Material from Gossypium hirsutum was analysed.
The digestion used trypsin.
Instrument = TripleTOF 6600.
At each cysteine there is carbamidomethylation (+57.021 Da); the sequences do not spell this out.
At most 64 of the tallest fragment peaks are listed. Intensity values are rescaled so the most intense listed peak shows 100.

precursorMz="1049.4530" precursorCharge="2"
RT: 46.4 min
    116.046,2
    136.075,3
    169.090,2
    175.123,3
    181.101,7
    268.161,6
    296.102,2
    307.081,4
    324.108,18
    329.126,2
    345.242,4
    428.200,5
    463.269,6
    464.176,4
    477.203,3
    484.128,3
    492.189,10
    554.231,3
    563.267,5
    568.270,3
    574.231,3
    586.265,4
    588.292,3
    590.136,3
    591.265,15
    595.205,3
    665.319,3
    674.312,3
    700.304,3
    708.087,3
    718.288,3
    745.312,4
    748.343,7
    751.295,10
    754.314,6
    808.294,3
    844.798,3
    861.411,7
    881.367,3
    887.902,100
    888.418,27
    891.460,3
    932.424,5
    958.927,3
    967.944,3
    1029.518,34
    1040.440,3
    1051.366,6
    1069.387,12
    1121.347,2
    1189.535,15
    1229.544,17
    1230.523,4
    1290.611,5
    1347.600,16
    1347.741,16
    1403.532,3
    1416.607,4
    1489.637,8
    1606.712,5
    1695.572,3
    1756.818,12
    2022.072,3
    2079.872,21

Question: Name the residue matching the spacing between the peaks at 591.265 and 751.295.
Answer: The two peaks differ by 160.030; this matches cysteine (C) with carbamidomethylation, residue mass 160.031.

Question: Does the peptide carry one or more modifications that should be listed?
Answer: None.

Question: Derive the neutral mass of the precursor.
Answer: M = (m/z − 1.00728) × 2 = 2096.891 Da.

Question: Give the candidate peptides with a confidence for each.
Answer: YCPAVCGTCPALCNEIGR - very strong

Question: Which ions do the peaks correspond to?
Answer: 136.075 (immonium Y), 296.102 (a(2)), 329.126 (CPA internal), 492.189 (b(4)), 563.267 (a(5)), 586.265 (y(10)-H2O 2+), 591.265 (b(5)), 674.312 (y(12) 2+), 745.312 (y(13)-H2O 2+), 748.343 (y(6)), 751.295 (b(6)), 754.314 (y(13) 2+), 861.411 (y(7)), 887.902 (y(16) 2+), 958.927 (y(17)-H2O 2+), 1029.518 (y(9)), 1040.440 (prec-H2O 2+), 1051.366 (b(9)-H2O), 1069.387 (b(9)), 1189.535 (y(10)), 1290.611 (y(11)), 1347.600 (y(12)), 1489.637 (y(13)-H2O), 1606.712 (y(14)), 1756.818 (y(16)-H2O)

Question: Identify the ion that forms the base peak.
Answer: m/z 887.902: y(16) 2+, the last 16 residues (PAVCGTCPALCNEIGR), charge 2+.

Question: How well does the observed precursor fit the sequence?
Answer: The expected m/z is 1049.4523, making the error +0.7 ppm.